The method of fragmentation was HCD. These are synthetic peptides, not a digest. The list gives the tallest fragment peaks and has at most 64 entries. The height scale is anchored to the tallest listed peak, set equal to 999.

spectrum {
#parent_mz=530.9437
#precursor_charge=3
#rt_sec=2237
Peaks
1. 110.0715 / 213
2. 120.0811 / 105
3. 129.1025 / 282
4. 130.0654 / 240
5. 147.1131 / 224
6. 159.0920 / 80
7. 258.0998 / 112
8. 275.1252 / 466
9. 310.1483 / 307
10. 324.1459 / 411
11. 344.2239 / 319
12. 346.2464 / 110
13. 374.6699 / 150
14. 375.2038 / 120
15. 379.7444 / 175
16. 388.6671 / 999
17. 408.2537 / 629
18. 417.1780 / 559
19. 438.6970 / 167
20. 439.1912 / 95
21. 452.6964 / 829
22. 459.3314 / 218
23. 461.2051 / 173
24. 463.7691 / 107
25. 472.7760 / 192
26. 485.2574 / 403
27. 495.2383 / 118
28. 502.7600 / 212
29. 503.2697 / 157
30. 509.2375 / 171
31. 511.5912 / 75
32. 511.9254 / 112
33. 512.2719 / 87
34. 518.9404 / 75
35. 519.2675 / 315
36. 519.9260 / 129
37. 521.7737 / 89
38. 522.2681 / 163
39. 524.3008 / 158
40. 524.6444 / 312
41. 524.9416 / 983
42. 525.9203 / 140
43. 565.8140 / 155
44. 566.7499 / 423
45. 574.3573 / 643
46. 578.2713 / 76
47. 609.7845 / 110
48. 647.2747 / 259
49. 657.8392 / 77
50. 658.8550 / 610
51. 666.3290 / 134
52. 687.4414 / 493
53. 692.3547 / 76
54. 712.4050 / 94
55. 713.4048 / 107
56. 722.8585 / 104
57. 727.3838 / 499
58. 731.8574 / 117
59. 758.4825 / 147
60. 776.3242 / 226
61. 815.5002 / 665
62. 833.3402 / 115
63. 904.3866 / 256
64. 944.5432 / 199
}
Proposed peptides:
- HHWWEGALDLAKK [99%]
Mods: none; Theoretical neutral mass: 1589.8103 Da; Error: -0.6 ppm; Cleavages seen: 11 of 12; Neutral mass: 1589.809 Da; Order not fixed by the main ion series: A11-K12
What each peak is: 388.6671 is b_5++, 524.9416 is p-H2O+++, 452.6964 is b_7++, 815.5002 is y_8+, 574.3573 is y_5+, 408.2537 is y_8++, 658.8550 is y_11++, 417.1780 is b_6++, 727.3838 is y_12++, 687.4414 is y_6+, 275.1252 is b_2+, 566.7499 is b_9++, 324.1459 is b_4++, 485.2574 is y_12+++, 344.2239 is y_6++, 129.1025 is y_1-H2O+, 904.3866 is b_7+, 776.3242 is b_5+, 147.1131 is y_1+, 459.3314 is y_4+, 110.0715 is Imm-H, 944.5432 is y_9+, 472.7760 is y_9++, 379.7444 is y_7++, 461.2051 is b_3+, 509.2375 is b_8++, 565.8140 is y_10++, 758.4825 is y_7+, 346.2464 is y_3+, 463.7691 is y_9-H2O++, 722.8585 is b_12++, 159.0920 is Imm-W